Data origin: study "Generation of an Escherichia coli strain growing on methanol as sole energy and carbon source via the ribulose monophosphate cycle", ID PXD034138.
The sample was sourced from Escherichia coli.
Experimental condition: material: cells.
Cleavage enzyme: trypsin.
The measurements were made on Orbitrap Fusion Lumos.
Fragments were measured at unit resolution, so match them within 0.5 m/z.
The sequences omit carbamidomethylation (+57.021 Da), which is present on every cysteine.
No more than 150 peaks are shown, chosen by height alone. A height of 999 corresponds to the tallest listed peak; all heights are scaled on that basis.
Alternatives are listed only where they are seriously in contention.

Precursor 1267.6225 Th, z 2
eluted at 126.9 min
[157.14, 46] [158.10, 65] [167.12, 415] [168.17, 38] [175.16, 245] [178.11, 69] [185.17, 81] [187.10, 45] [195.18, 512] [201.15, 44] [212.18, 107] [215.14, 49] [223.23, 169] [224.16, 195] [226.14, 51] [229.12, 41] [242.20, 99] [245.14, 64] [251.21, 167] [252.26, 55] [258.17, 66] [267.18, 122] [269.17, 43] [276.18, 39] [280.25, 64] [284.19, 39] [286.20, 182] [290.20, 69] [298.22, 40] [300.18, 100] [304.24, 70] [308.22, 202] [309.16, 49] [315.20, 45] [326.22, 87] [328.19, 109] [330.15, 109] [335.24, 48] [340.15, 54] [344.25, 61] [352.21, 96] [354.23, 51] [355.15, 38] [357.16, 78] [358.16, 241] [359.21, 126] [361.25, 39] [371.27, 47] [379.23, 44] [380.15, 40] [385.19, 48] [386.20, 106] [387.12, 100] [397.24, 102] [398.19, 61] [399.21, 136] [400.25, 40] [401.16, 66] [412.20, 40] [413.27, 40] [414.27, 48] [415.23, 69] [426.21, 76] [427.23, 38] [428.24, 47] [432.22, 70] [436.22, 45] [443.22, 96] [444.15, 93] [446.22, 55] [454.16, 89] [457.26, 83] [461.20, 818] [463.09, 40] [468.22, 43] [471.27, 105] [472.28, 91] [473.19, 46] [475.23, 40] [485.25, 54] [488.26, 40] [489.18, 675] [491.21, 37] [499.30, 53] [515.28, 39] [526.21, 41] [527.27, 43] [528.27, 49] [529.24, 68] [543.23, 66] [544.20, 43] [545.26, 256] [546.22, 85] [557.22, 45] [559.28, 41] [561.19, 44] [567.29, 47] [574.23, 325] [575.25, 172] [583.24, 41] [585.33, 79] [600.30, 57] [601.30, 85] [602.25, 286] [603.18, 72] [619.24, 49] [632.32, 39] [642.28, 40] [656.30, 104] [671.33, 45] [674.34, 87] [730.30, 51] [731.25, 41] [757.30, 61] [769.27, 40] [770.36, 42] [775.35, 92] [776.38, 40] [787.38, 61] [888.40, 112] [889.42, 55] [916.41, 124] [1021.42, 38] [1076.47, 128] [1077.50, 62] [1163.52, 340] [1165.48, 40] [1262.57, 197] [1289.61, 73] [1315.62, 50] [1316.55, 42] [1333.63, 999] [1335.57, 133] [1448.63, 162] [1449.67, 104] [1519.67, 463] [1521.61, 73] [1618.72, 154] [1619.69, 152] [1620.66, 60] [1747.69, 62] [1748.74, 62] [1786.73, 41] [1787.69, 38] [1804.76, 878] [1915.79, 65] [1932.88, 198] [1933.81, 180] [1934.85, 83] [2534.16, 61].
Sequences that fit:
#1 MYGHLKGEVADAVSGMLTELQER [0.99]
PTMs: none
Molecular formula: C108H176N30O36S2
Calculated monoisotopic mass: 2533.2305 Da
Error: -0.0 ppm
Intensity explained: 52%
Backbone bonds with an ion: 19 of 22
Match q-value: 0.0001
Source protein: Tryptophan--tRNA ligase (trpS, P67589)
Observed mass: 2533.230 Da
Order not shown by the fragments: M1-G3, G15-M16
Marked peaks: y1 (175.16) | y2 (304.24) | y3 (432.22) | y4 (545.26) | y5 (674.34) | y6 (775.35) | y7 (888.40) | y9 (1076.47) | y10 (1163.52) | y11 (1262.57) | y12 (1333.63) | y13 (1448.63) | y14 (1519.67) | y15 (1618.72) | y17 (1804.76) | y18 (1932.88) | b3 (352.21) | b4 (489.18) | b5 (602.25) | b6 (730.30) | b7 (787.38) | b8 (916.41) | b11^2+ (601.30) | y1-18 (157.14) | y1-17 (158.10) | y3-17 (415.23) | y4-18 (527.27) | y4-17 (528.27) | y5-18 (656.30) | y6-18 (757.30) | y12-18 (1315.62) | y17-18 (1786.73) | y18-17 (1915.79) | b4-18 (471.27) | b7-18 (769.27) | b7-17 (770.36) | a2 (267.18) | a4 (461.20) | a5 (574.23) | y4 M+1 (546.22) | b5 M+1 (603.18) | y6 M+1 (776.38) | y7 M+1 (889.42) | y9 M+1 (1077.50) | y13 M+1 (1449.67) | y15 M+1 (1619.69) | y18 M+1 (1933.81)